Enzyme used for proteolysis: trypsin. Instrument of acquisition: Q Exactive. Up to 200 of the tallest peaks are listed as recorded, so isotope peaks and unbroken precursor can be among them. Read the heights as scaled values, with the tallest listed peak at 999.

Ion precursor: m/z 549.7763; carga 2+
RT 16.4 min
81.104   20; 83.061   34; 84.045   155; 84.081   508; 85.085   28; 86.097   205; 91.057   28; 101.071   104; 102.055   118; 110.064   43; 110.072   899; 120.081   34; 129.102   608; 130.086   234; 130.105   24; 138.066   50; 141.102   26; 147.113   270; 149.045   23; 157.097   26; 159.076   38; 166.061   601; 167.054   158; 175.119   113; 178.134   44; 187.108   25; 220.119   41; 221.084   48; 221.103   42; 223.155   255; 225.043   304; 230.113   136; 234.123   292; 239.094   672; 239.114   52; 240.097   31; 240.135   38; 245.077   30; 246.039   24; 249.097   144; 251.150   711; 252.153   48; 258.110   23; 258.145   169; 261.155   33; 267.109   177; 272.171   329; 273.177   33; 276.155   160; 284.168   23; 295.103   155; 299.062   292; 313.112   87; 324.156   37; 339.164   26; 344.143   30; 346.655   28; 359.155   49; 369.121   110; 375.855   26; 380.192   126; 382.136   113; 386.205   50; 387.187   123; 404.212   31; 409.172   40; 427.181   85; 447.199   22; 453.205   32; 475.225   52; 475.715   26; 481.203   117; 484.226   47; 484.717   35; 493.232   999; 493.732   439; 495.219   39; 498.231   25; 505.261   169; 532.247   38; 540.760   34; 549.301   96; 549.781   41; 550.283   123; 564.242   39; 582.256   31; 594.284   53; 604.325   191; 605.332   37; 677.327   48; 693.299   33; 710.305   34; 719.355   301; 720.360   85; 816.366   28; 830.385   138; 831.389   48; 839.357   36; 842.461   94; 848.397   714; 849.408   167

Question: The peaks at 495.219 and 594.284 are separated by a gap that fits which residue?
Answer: Difference 99.065, in line with valine (V) (residue mass 99.068).

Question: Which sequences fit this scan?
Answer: IHEDVTQEK
Probability correct: 99%

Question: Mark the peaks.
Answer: 147.113 (y1) | 276.155 (y2) | 404.212 (y3) | 505.261 (y4) | 604.325 (y5) | 719.355 (y6) | 848.397 (y7) | 493.232 (y8++) | 251.150 (b2) | 380.192 (b3) | 495.219 (b4) | 594.284 (b5) | 129.102 (y1-H2O) | 130.086 (y1-NH3) | 258.145 (y2-H2O) | 386.205 (y3-H2O) | 387.187 (y3-NH3) | 830.385 (y7-H2O) | 484.226 (y8-H2O++) | 484.717 (y8-NH3++) | 677.327 (b6-H2O) | 339.164 (b6-H2O++) | 223.155 (a2) | 230.113 (int(TQ)) | 239.114 (int(HE-CO)) | 240.097 (int(QE-H2O)) | 245.077 (int(ED)) | 249.097 (int(HE-H2O)) | 258.110 (int(QE)) | 267.109 (int(HE)) | 344.143 (int(EDV)) | 359.155 (int(TQE)) | 382.136 (int(HED)) | 481.203 (int(HEDV)) | 84.045 (immonium E-H2O) | 84.081 (immonium K-NH3) | 86.097 (immonium L/I) | 101.071 (immonium Q) | 102.055 (immonium E) | 110.072 (immonium H) | 85.085 (immonium K-NH3 isotope) | 130.105 (y1-H2O isotope) | 252.153 (b2 isotope) | 493.732 (y8++ isotope) | 605.332 (y5 isotope) | 720.360 (y6 isotope) | 831.389 (y7-H2O isotope) | 849.408 (y7 isotope)